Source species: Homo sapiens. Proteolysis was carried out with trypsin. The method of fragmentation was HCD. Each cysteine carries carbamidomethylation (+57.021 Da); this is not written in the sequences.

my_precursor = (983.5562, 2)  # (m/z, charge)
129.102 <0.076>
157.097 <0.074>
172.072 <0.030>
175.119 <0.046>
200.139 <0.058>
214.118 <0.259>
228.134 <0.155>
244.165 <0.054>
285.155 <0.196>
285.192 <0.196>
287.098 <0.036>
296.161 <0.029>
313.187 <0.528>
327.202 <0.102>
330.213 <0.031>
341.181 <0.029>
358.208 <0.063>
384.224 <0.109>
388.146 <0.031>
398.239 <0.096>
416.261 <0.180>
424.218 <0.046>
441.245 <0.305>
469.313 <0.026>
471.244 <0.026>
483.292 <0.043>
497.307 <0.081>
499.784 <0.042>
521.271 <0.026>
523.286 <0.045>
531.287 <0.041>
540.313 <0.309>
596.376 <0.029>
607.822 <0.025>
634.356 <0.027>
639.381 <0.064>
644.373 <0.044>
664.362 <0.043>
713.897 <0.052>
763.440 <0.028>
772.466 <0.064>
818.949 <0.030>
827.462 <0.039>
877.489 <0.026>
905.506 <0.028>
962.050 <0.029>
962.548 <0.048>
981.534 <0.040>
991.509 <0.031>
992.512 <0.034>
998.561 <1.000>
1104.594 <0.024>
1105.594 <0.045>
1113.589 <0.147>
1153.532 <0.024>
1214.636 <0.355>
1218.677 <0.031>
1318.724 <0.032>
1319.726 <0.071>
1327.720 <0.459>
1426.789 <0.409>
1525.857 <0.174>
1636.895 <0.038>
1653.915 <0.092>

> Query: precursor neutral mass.
Neutral mass: 1965.098 Da; formula: (m/z − 1.00728) × 2.

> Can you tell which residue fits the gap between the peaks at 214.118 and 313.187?
The gap is 99.069, which matches valine (V), residue mass 99.068.

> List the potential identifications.
[Carbamyl]-LGVQVVITDPEKLDQIR (near certain)

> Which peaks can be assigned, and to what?
129.102 -> a1, 157.097 -> b1, 175.119 -> y1, 200.139 -> internal-VQ-28, 214.118 -> b2, 228.134 -> internal-VQ, 285.155 -> internal-GVQ, 285.192 -> a3, 313.187 -> b3, 327.202 -> internal-VQV, 384.224 -> internal-GVQV, 416.261 -> y3, 424.218 -> b4-17, 441.245 -> b4, 499.784 -> y8(2+), 523.286 -> b5-17, 531.287 -> y4, 540.313 -> b5, 607.822 -> y10(2+), 639.381 -> b6, 644.373 -> y5, 664.362 -> y11(2+), 713.897 -> y12(2+), 772.466 -> y6, 818.949 -> y14-17(2+), 827.462 -> y14(2+), 905.506 -> y16(2+), 981.534 -> y8-17, 998.561 -> y8, 1113.589 -> y9, 1214.636 -> y10, 1327.720 -> y11, 1426.789 -> y12, 1525.857 -> y13, 1636.895 -> y14-17, 1653.915 -> y14

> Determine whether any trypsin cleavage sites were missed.
Number missed: 1, directly after K12.

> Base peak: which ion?
The signal at m/z 998.561 corresponds to y8, namely the last 8 residues (PEKLDQIR), charge 1+.

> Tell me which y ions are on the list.
y1, y3, y4, y5, y6, y8, y9, y10, y11, y12, y13, y14 and y16.